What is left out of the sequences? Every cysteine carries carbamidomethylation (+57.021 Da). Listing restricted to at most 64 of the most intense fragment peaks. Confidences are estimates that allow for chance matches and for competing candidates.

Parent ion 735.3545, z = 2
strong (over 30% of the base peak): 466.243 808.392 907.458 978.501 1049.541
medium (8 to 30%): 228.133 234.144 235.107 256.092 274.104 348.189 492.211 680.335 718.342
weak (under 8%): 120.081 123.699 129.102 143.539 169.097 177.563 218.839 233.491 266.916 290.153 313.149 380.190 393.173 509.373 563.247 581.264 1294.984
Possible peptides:
- ASDFAAVQVDGAYR (0.99)
Modified residues: none
Chemical formula: C64H96N18O22
Precursor mass error: -0.1 ppm
Share of listed intensity explained: 82%
Bond coverage: 8 of 13
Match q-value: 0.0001
Precursor neutral mass: 1468.694 Da
Stretches of unproven order: A1-D3, G11-R14
Annotation: 120.081 (imm F), 228.133 (internal VQ), 235.107 (internal AY), 256.092 (b3-H2O), 274.104 (b3), 290.153 (internal FAA), 466.243 (y4), 492.211 (b5), 563.247 (b6), 581.264 (y5), 680.335 (y6), 808.392 (y7), 907.458 (y8), 978.501 (y9), 1049.541 (y10)

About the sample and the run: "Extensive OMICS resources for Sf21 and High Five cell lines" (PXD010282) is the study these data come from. Organisms in this study: Spodoptera frugiperda and Trichoplusia ni. Sample conditions: strain: High Five; material: cells; extract: tryptic peptides, high pH reversed-phase prefractionated; method: MaxQuant Andromeda peak list, HCD FTMS. Enzymatic digestion was performed using trypsin. Fragment peaks have been charge-reduced to 1+ wherever their charge could be determined.